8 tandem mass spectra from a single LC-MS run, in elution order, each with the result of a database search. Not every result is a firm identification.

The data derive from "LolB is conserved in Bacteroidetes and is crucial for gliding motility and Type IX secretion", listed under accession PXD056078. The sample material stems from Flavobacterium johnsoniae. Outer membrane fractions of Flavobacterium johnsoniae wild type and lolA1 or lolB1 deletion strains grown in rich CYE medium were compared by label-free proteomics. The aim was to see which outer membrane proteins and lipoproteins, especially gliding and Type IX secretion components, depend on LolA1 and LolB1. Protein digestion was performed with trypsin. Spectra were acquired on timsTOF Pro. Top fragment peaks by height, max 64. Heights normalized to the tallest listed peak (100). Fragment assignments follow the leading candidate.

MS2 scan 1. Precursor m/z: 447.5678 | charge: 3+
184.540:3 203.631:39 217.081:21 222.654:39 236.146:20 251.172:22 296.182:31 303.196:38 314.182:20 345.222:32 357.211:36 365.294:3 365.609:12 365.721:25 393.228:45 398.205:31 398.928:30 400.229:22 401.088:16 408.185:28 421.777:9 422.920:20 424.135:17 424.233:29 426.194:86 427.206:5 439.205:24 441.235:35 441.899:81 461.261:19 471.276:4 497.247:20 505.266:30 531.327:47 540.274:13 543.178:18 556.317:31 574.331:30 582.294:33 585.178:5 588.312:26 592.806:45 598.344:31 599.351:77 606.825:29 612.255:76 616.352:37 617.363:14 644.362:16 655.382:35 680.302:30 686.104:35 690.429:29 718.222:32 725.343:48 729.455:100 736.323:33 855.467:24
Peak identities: nothing assigned
Sequence: unknown
Observed mass: 1339.682 Da

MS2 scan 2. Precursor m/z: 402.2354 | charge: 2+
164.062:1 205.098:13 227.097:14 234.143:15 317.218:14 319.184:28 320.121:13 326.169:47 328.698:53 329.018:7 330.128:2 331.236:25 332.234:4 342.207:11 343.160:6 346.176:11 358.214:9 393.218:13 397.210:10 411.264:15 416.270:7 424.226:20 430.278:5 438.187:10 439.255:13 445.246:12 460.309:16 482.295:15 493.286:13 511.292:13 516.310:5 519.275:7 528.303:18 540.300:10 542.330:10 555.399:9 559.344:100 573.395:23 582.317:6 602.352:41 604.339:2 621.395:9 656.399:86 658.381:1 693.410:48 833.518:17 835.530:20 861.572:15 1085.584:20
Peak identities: nothing assigned
Sequence: none found
Observed mass: 802.456 Da

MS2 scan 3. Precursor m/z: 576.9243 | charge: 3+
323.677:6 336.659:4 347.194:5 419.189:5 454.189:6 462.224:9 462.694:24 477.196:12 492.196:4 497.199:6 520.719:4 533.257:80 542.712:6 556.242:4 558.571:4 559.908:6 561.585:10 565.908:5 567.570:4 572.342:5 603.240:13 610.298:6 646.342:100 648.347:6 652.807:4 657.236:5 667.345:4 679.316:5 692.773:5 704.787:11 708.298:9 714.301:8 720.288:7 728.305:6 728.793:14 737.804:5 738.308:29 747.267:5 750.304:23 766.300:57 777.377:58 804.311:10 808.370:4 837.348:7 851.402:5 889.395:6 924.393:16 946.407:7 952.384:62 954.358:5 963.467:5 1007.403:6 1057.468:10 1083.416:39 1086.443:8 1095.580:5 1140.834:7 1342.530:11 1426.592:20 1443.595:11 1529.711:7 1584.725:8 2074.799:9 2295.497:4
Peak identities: y6++ (323.677), y3 (347.194), y4 (462.224), y5 (533.257), b5 (603.240), y6 (646.342), a6 (738.308), b6 (766.300), y7 (777.377), a7 (924.393), b7 (952.384), y8 (963.467), b8 (1083.416)
Sequence: DSERDYWMIADEAK [99%]
Calculated monoisotopic mass: 1727.7461 Da; Precursor mass error: +2.9 ppm; Share of listed intensity explained: 56%; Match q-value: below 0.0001; Observed mass: 1727.751 Da; Order not fixed by the main ion series: D1-D5, E12-K14

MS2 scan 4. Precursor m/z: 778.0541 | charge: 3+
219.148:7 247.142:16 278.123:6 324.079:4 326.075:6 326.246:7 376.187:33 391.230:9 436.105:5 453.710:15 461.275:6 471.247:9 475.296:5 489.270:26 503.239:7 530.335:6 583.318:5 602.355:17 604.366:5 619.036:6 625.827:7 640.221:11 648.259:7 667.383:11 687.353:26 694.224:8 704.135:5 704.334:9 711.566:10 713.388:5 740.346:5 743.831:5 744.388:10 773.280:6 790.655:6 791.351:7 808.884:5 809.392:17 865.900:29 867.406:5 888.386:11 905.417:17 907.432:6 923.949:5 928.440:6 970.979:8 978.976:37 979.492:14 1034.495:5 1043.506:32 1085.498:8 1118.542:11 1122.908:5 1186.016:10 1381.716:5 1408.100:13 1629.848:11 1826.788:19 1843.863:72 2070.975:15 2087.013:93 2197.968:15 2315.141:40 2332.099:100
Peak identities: a2 (219.148), b2 (247.142), b3 (376.187), a4 (461.275), int(ELLD) (471.247), b4 (489.270), b5 (602.355), y6 (704.334), y7 (791.351), y15++ (865.900), y8-NH3 (888.386), y8 (905.417), y17++ (978.976), y18-H2O++ (1034.495), y18++ (1043.506), y16 (1843.863)
Sequence: VFELLDENPEKINSNSNQNK [90%]
Calculated monoisotopic mass: 2331.1343 Da; Precursor mass error: +2.7 ppm; Share of listed intensity explained: 35%; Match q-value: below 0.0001; Observed mass: 2331.140 Da; Order not fixed by the main ion series: V1-F2, D6-I12, N15-K20

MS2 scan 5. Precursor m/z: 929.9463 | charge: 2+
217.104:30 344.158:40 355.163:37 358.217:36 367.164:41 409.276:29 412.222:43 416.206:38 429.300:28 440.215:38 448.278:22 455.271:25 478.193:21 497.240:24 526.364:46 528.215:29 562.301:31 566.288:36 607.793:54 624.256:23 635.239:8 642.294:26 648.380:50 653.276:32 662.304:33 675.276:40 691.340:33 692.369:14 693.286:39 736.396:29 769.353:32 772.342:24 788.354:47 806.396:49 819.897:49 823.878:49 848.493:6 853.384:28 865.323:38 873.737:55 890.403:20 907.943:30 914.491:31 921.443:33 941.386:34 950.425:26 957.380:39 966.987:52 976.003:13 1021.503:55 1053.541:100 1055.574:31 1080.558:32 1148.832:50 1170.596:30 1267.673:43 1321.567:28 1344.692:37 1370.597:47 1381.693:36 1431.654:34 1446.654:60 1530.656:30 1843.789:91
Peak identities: int(QNT) (344.158), b4 (478.193), b6-H2O (675.276), y12++ (691.340), b6 (693.286), y6 (736.396), b7-H2O (788.354), y14-H2O++ (819.897), parent-NH3++ (921.443), y9 (1053.541), y11 (1267.673), b12-NH3 (1321.567), y12 (1381.693)
Sequence: DSFQNTIESTTNFNIK [60%]
Observed mass: 1857.878 Da

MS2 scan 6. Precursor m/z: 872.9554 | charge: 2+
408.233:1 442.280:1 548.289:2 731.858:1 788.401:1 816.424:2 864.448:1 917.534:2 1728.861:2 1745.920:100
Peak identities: y4 (548.289), y13++ (816.424), parent-NH3++ (864.448), y7 (917.534)
Sequence: LGLWNEDLKQEIMR [60%]
Observed mass: 1743.896 Da

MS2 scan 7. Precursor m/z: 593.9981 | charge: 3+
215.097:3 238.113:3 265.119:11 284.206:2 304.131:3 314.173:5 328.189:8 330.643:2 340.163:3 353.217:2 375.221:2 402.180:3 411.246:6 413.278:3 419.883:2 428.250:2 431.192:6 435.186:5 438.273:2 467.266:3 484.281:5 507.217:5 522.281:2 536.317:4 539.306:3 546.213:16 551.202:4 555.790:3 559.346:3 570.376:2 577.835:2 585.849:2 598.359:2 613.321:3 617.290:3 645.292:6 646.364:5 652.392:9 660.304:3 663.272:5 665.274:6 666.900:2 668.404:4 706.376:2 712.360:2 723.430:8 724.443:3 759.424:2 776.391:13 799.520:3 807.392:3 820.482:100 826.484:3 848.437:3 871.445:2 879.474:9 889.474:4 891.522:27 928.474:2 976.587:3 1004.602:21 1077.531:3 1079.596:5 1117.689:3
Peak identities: a2 (265.119), int(VDV) (314.173), int(DVL) (328.189), int(LAPA) (353.217), b4-H2O (431.192), int(YGVD) (435.186), y4-NH3 (522.281), y4 (539.306), b5-H2O (546.213), y10++ (559.346), b6-H2O (645.292), y5 (652.392), y6 (723.430), b7 (776.391), y7 (820.482), b8 (889.474), y8 (891.522), y9 (1004.602), y10 (1117.689)
Sequence: EYGVDVLLAPALNIHR [90%]
Calculated monoisotopic mass: 1778.9679 Da; Precursor mass error: +2.6 ppm; Share of listed intensity explained: 64%; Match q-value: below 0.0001; Observed mass: 1778.972 Da; Order not fixed by the main ion series: E1-V6, N13-R16

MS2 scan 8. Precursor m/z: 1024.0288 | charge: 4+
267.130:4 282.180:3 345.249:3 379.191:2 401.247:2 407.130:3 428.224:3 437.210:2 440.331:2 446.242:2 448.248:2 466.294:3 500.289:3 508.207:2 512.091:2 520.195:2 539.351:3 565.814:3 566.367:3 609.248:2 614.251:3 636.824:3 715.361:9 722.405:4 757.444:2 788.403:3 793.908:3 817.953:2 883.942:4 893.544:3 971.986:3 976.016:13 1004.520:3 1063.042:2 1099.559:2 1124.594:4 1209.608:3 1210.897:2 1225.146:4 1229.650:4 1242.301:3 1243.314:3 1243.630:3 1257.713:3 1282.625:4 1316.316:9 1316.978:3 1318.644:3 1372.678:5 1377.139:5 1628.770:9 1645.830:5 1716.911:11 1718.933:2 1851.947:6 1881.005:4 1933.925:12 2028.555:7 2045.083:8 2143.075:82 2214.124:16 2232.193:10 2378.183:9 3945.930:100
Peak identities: int(API) (282.180), y8++ (428.224), y4 (448.248), y14++ (715.361), b14++ (722.405), b19++ (976.016), y21-H2O++ (1063.042), y36+++ (1242.301), b39+++ (1316.316), y13 (1372.678), b17 (1716.911), y21 (2143.075), y22 (2214.124), b22 (2232.193)
Sequence: VGVLVPIHGDLEITSDAYAPIAFSPTGTPTAFGNVHSVDK [90%]
Calculated monoisotopic mass: 4092.0844 Da; Precursor mass error: +0.4 ppm; Share of listed intensity explained: 38%; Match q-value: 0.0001; Observed mass: 4092.086 Da; Order not fixed by the main ion series: V1-L4, V5-T14, S15-A17, P20-A22, F23-T26, T28-F32, G33-H36, S37-D39